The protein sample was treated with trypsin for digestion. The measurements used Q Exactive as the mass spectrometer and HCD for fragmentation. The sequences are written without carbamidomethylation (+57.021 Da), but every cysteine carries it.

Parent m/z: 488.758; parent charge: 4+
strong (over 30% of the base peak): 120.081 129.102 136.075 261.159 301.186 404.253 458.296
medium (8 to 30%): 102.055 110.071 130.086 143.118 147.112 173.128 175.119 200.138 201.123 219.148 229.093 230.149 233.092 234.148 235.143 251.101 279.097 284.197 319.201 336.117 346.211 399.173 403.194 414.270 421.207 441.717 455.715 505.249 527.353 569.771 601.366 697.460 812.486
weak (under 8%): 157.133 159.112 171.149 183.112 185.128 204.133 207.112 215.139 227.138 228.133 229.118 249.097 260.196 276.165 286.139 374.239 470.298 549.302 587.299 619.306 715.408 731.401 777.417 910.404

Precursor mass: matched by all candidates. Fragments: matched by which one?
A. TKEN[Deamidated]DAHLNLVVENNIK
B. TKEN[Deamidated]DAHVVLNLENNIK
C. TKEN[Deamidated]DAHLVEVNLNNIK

Candidate C, TKEN[Deamidated]DAHLVEVNLNNIK. Matched b and y ions: 6 for A, 5 for B and 12 for C.

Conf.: highly likely, 90%
Identified fragments:
- immonium E, 102.055
- immonium H, 110.071
- y1-H2O, 129.102
- y1-NH3, 130.086
- y1, 147.112
- b2, 230.149
- y2, 260.196
- y5++, 301.186
- y3, 374.239
- b7++, 399.173
- b8++, 455.715
- b9++, 505.249
- b10++, 569.771
- y5, 601.366
- b11++, 619.306
- y6, 715.408